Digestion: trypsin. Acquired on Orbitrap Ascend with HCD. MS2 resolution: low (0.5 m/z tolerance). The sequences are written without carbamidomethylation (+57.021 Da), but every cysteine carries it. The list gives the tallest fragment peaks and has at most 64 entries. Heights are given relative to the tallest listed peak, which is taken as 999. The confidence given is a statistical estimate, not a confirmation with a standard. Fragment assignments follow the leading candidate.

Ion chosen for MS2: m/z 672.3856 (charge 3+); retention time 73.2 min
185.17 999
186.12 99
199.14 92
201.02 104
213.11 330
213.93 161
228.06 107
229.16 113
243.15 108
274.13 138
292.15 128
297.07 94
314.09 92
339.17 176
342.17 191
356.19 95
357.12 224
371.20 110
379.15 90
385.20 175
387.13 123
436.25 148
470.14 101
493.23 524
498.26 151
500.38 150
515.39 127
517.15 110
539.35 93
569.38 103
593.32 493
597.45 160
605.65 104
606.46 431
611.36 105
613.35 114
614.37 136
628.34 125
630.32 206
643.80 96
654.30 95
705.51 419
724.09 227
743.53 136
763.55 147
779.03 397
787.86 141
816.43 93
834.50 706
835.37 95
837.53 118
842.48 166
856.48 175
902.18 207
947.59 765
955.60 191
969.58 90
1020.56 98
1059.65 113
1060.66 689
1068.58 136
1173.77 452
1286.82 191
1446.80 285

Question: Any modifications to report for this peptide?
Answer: Yes, the peptide is modified: a heavy SILAC label on K18.

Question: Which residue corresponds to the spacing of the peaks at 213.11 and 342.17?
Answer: Delta = 129.06; match: glutamate (E) (residue mass 129.04).

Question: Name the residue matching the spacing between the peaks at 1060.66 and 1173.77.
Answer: That is a gap of 113.11, so it matches leucine or isoleucine (L/I) (residue mass 113.08).

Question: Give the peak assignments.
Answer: {"292.15": "y2 +HK[Label:13C(6)15N(2)]", "379.15": "y3 +S", "436.25": "y4 +G", "493.23": "y5 +G", "606.46": "y6 +L", "834.50": "y8 +EV", "947.59": "y9 +L", "1060.66": "y10 +L", "1173.77": "y11 +L", "1286.82": "y12 +L", "643.80": "y12++", "1446.80": "y13 +C", "724.09": "y13++", "787.86": "y14++ +Q", "837.53": "y15++ +V", "902.18": "y16++ +E", "213.11": "b2 +LV", "342.17": "b3 +E", "569.38": "b5 +VQ", "842.48": "b7 +CL", "955.60": "b8 +L", "1068.58": "b9 +L", "816.43": "y8-H2O", "779.03": "y14-H2O++", "185.17": "a2", "705.51": "y7 or b12++", "835.37": "y8 M+1"}

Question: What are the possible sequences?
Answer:
* LVEVQCLLLLEVLGGSHK[Label:13C(6)15N(2)] [0.99]

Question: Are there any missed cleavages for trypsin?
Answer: Missed cleavages: none.

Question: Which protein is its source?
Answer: Stalled ribosome sensor GCN1 (GCN1, Q92616), residues 142 to 159.